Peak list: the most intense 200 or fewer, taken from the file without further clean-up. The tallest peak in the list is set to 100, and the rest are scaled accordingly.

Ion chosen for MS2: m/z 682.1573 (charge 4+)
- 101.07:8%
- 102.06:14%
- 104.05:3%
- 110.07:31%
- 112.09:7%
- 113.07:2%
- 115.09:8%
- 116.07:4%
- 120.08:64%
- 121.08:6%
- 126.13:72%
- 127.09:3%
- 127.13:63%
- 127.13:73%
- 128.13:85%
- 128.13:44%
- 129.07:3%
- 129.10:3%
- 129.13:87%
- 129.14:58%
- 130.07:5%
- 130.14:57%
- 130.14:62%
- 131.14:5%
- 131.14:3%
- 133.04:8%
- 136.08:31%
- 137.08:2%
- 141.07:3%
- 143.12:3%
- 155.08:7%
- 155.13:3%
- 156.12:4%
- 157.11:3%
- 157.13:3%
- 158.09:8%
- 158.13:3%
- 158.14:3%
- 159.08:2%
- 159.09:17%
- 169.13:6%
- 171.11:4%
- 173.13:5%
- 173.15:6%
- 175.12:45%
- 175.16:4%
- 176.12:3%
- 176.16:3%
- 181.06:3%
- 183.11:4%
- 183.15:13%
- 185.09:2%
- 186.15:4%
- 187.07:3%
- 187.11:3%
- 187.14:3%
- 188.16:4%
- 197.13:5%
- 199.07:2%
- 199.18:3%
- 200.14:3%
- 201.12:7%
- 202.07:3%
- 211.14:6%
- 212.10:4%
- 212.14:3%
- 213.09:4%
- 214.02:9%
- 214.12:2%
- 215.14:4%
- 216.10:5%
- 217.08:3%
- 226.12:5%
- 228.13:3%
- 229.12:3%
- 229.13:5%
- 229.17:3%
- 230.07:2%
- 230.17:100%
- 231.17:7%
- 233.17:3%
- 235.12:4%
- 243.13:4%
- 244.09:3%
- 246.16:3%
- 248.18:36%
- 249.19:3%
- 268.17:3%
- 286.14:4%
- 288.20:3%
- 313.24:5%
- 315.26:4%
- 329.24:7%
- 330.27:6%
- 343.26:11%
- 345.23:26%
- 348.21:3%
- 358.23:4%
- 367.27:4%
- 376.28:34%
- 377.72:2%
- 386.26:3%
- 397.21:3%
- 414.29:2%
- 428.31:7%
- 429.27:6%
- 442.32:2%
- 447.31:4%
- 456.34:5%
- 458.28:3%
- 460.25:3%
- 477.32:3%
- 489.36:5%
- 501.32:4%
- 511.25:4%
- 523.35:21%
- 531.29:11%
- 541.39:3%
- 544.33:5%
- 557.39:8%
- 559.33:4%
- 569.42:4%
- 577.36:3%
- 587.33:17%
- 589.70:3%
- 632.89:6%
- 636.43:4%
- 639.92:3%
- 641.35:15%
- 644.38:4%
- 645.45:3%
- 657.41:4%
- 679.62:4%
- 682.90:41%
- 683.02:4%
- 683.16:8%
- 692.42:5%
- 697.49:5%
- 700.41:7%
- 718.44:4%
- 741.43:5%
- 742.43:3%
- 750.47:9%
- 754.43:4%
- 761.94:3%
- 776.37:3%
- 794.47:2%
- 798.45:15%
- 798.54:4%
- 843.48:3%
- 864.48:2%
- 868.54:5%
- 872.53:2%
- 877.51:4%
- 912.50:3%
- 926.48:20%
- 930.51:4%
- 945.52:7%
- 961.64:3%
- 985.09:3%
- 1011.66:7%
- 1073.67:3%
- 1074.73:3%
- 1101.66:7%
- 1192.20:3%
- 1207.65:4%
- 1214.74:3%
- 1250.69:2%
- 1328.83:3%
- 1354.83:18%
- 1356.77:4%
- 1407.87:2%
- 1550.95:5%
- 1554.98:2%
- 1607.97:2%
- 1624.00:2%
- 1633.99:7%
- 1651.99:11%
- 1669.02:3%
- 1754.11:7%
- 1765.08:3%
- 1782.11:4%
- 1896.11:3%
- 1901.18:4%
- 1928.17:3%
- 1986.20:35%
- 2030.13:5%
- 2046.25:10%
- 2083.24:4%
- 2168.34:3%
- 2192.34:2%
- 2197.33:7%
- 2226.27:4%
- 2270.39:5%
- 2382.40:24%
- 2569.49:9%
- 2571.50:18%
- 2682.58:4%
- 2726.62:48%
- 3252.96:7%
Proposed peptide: [+229.1629]-VVLREAGFLRPVTIFGPIADVAR
How sure: 99%
PTMs: a TMT 6/10/11-plex tag on the N-terminus
Formula: C124[13C]4H210N33[15N]O31
Error: -0.2 ppm
Backbone bonds with an ion: 15 of 22
Taxon: Homo sapiens
Order not fixed by the main ion series: E5-F8, R10-I14
Peak assignments: y1 (175.12); y2 (246.16); y3 (345.23); y4 (460.25); y5 (531.29); y6 (644.38); y7 (741.43); y8 (798.45); y9 (945.52); b1 (329.24); b2 (428.31); b3 (541.39); b4 (697.49); b8 (1101.66); b9 (1214.74); b15 (1928.17); b20^3 (794.47); y1-18 (157.11); y1-17 (158.09); y2-17 (229.13); y16-18^2 (877.51); a8 (1073.67); E immonium (102.06); R-17 immonium (112.09); F immonium (120.08); cleaved tag (230.17); tag reporter (126.13); tag reporter (127.13); tag reporter (127.13); tag reporter (128.13); tag reporter (128.13); tag reporter (129.13); tag reporter (129.14); tag reporter (130.14); tag reporter (130.14); tag reporter (131.14); tag reporter (131.14); F immonium 13C (121.08); y1 13C (176.12); cleaved tag 13C (231.17); y7 13C (742.43)

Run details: Sample: Homo sapiens. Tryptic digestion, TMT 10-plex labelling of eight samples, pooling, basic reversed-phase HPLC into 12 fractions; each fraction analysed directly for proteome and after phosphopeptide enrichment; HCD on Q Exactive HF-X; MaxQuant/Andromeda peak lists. Sample conditions: strain: iPSC line with NKX2-1 GFP and SFTPC tdTomato reporters; material: iPSC-derived alveolar epithelial type 2 cells; genotype: doxycycline-inducible KRAS G12D in AAVS1; extract: whole proteome; tmt mix: doxycycline vs vehicle. Cleaved with trypsin. Instrument = Q Exactive HF-X. Charge deconvolution was applied to those fragments whose charge was readable.